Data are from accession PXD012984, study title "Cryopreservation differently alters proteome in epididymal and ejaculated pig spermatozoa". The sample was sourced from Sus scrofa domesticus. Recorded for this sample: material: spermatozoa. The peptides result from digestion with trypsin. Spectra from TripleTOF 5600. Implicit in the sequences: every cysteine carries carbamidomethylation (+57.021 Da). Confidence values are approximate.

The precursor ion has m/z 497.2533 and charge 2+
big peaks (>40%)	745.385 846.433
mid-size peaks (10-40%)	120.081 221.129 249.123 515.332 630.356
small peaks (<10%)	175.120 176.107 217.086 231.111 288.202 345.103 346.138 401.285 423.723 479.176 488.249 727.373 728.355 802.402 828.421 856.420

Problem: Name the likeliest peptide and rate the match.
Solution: FTDDNILR
Chance of being right: 0.99

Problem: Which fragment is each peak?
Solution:
175.12,y1+
288.20,y2+
401.29,y3+
515.33,y4+
630.36,y5+
745.39,y6+
846.43,y7+
423.72,y7++
249.12,b2+
479.18,b4+
727.37,y6-H2O+
728.36,y6-NH3+
828.42,y7-H2O+
231.11,b2-H2O+
346.14,b3-H2O+
221.13,a2+
488.25,parent-H2O++
345.10,int(DDN)
120.08,immonium F

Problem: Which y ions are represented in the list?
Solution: y1, y2, y3, y4, y5, y6 and y7.

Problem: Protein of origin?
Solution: Tektin (TEKT3, F1SDE8), residues 303 to 310; number of other genes with the same peptide: 2.